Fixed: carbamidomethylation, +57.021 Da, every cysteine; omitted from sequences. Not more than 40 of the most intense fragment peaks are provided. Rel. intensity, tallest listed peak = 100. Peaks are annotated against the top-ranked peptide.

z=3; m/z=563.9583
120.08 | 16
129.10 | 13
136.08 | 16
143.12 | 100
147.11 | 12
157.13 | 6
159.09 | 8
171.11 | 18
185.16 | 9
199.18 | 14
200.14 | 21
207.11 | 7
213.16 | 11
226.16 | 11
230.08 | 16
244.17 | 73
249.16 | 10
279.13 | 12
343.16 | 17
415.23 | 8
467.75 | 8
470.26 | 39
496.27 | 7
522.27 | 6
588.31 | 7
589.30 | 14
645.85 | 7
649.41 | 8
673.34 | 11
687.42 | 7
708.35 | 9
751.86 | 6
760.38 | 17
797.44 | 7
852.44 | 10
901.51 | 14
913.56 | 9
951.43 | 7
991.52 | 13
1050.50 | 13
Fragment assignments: y1 at 147.11, y2 at 244.17, y4 at 470.26, y7 at 797.44, y8++ at 467.75, y9 at 991.52, y9++ at 496.27, y10++ at 589.30, y11++ at 645.85, y13++ at 760.38, b2 at 171.11, y1-H2O at 129.10, y2-H2O at 226.16, y13-NH3++ at 751.86, a2 at 143.12, LV-CO internal at 185.16, LV internal at 213.16, ND internal at 230.08, IND internal at 343.16, immonium W at 159.09
Interpretation: GINDLWGHDLVPEPK
Est. probability: 99%
Mods: none | Theoretical neutral mass: 1688.8522 Da | Precursor error: +0.5 ppm | Intensity explained: 66% | Bonds covered: 9 of 14 | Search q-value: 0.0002 | Source protein: Cytochrome c oxidase subunit 5A, mitochondrial (PSYICH_LOCUS12015, A0A9P0GJI6) | Organism: Psylliodes chrysocephalus | Precursor neutral mass: 1688.853 Da | Residues whose order the peaks leave open: G1-I2, N3-D4, D9-V11, P12-E13

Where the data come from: Source organism: Psylliodes chrysocephalus. The sample: material: whole body, adult females (pool of 4). Protease: trypsin. Which instrument and fragmentation? Q Exactive and HCD.